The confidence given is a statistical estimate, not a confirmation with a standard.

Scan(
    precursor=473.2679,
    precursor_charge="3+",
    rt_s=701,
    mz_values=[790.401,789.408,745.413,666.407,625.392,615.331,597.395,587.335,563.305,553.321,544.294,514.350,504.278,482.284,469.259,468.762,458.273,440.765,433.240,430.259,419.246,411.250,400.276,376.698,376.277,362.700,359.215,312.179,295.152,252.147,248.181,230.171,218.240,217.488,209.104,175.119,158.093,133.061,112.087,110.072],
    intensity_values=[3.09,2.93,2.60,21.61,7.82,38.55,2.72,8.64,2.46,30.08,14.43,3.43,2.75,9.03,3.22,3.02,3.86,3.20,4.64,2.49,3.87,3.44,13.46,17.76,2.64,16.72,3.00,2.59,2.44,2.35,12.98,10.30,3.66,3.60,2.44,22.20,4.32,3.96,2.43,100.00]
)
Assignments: {"175.119": "y(1)", "312.179": "y(2)", "411.250": "y(3)", "482.284": "y(4)", "553.321": "y(5)", "666.407": "y(6)", "359.215": "b(1)", "544.294": "b(3)", "615.331": "b(4)", "376.698": "b(5)^2", "433.240": "b(6)^2", "468.762": "b(7)^2", "504.278": "b(8)^2", "158.093": "y(1)-NH3", "295.152": "y(2)-NH3", "587.335": "a(4)", "209.104": "int. AH", "110.072": "immonium H", "112.087": "immonium R-NH3", "230.171": "whole tag", "469.259": "b(7)^2 M+1"}
Top candidate: (+229.16)-EANAHLAAVHR
Probability correct: 99%
Modifications: a TMT 6/10/11-plex tag on the N-terminus
Formula: C58[13C]4H101N20[15N]O17
Theoretical neutral mass: 1416.7789 Da
Backbone bonds with an ion: 9 of 10
Measured neutral mass: 1416.782 Da

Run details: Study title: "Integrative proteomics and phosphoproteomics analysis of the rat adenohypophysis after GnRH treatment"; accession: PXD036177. Material from Rattus norvegicus was analysed. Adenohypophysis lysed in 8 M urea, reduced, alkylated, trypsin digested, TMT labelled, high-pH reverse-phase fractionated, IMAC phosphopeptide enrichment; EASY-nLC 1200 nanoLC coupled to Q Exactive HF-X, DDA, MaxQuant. The sample: material: adenohypophysis; multiplexed conditions: negative control and GnRH (gonadorelin) treated. Digestion: trypsin. Which fragmentation method? HCD.